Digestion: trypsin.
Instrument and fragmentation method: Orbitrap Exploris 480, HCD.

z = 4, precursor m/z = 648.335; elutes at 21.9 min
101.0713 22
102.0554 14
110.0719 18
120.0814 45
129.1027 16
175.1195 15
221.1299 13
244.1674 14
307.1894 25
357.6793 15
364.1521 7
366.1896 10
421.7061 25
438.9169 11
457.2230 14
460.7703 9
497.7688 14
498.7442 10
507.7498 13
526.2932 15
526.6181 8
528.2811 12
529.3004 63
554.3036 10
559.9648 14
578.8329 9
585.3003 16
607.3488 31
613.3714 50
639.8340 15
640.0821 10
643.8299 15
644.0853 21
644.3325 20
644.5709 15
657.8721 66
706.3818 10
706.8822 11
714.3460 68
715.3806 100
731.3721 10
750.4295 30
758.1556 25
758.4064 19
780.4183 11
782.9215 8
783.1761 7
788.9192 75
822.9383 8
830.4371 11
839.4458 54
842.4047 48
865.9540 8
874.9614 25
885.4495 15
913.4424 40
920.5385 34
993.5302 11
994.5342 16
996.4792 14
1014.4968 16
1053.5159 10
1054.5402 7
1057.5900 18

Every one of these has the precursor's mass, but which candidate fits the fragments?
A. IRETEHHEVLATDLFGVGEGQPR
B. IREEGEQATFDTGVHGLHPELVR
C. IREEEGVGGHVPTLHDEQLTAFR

B fits best. For the b and y ions, the match counts are 2 for A, 28 for B and 6 for C.

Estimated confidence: 99%
Peak labels: imm(Q) at 101.0713, imm(E) at 102.0554, imm(H) at 110.0719, imm(F) at 120.0814, y1+ at 175.1195, y5++ at 307.1894, b6++ at 357.6793, internal TFD at 364.1521, b7++ at 421.7061, y12+++ at 438.9169, b8++ at 457.2230, y8++ at 460.7703, b9-H2O++ at 498.7442, b9++ at 507.7498, b4+ at 528.2811, y9++ at 529.3004, y15+++ at 559.9648, y10++ at 578.8329, b5+ at 585.3003, y11++ at 607.3488, y5+ at 613.3714, precursor-H2O++++ at 643.8299, precursor-NH3++++ at 644.0853, precursor-NH3++++ 13C at 644.3325, y12++ at 657.8721, y13-H2O++ at 706.3818, y13-NH3++ at 706.8822, b6+ at 714.3460, y13++ at 715.3806, y20+++ at 731.3721, y6+ at 750.4295, y14++ at 788.9192, y15-H2O++ at 830.4371, y15++ at 839.4458, b7+ at 842.4047, y16-H2O++ at 865.9540, y16++ at 874.9614, a8+ at 885.4495, b8+ at 913.4424, y8+ at 920.5385, b9-H2O+ at 996.4792, b9+ at 1014.4968, y9+ at 1057.5900